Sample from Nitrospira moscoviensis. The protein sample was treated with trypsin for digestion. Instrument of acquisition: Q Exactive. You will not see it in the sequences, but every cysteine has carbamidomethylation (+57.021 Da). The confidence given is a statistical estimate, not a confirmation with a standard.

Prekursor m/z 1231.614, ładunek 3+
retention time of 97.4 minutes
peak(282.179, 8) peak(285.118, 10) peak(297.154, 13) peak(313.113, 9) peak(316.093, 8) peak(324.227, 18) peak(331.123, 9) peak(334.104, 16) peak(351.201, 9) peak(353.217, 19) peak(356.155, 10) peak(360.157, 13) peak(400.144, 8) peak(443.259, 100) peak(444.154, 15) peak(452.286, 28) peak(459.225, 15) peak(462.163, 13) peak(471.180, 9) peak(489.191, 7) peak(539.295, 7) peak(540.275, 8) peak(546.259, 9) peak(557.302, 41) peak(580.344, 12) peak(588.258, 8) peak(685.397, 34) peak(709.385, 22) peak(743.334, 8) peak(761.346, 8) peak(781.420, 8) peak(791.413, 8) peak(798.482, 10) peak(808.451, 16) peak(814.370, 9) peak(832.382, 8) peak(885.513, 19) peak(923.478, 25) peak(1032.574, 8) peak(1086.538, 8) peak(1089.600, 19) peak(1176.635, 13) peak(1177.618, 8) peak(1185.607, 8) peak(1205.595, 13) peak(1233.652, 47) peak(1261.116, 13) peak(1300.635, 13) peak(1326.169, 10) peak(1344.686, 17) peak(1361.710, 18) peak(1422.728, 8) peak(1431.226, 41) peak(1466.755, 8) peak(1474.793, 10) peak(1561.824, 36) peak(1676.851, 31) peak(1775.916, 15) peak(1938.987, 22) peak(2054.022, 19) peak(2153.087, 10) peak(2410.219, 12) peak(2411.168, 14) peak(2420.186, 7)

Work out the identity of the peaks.
282.18 [APL internal]; 297.15 [PQA internal]; 313.11 [DSQ-H2O internal]; 316.09 [MDS-H2O internal]; 324.23 [PLL internal]; 331.12 [DSQ internal]; 334.10 [MDS internal]; 360.16 [IMD internal]; 443.26 [y4]; 452.29 [PLLQ internal]; 459.23 [b4]; 462.16 [MDSQ internal]; 540.28 [y5-NH3]; 546.26 [b5]; 557.30 [y5]; 580.34 [PLLQGA internal]; 685.40 [y6]; 743.33 [b7-H2O]; 761.35 [b7]; 781.42 [y15²⁺]; 798.48 [y7]; 814.37 [b8-H2O]; 832.38 [b8]; 885.51 [y8]; 1032.57 [y9]; 1089.60 [y10]; 1176.64 [y11]; 1205.60 [y23²⁺]; 1233.65 [y12]; 1261.12 [y24-NH3²⁺]; 1326.17 [y25²⁺]; 1344.69 [y13-NH3]; 1361.71 [y13]; 1422.73 [y27-NH3²⁺]; 1431.23 [y27²⁺]; 1466.76 [y28²⁺]; 1474.79 [y14]; 1561.82 [y15]; 1676.85 [y16]; 1775.92 [y17]; 1938.99 [y18]; 2054.02 [y19]; 2153.09 [y20]

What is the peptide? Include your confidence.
{"VIMDSQSAPLLQGAEVDYVDSLQGSGFSIKNPQAK": "99%"}

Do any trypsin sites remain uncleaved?
After K30; 1 in total.

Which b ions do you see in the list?
b4, b5, b7 and b8.

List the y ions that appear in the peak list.
y4, y5, y6, y7, y8, y9, y10, y11, y12, y13, y14, y15, y16, y17, y18, y19, y20, y23, y25, y27 and y28.